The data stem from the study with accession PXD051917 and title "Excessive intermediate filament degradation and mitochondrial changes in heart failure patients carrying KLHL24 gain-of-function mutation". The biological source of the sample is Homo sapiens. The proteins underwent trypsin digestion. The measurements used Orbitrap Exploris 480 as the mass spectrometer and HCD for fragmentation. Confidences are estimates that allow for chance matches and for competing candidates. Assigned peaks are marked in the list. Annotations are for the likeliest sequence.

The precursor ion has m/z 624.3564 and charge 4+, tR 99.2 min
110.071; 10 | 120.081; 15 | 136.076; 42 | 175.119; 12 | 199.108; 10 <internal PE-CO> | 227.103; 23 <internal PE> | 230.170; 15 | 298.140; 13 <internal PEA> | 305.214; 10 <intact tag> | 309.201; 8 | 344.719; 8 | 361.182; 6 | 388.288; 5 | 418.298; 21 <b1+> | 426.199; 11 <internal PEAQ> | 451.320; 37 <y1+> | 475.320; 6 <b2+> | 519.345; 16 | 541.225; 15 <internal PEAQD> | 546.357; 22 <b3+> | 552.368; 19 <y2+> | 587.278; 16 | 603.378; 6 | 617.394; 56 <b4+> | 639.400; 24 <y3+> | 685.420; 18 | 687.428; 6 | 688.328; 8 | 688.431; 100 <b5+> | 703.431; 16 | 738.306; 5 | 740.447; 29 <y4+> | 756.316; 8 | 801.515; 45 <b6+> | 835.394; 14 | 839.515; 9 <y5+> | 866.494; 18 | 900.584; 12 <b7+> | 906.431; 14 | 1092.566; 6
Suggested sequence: [+304.2071]-LGAAALVPEAQDSQVTSTK[+304.2071]
Confidence in the match: 99%
Not ruled out: none found
Molecular formula: C96[13C]14H186N24[15N]4O36; Mass error: +1.2 ppm; Explained intensity: 63%; Backbone bonds with an ion: 12 of 18; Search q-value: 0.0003; Protein: Uncharacterized protein C19orf47 (C19orf47, Q8N9M1); Measured neutral mass: 2493.396 Da
Looks chimeric with: [+304.2071]-ITPSYVAFTPEGER, charge 3, m/z 624.33; its peaks: y1+ 175.119, y3+ 361.182, b2+ 519.345, y5+ 587.278, y6+ 688.328, b4+ 703.431, y7+ 835.394, b5+ 866.494, y8+ 906.431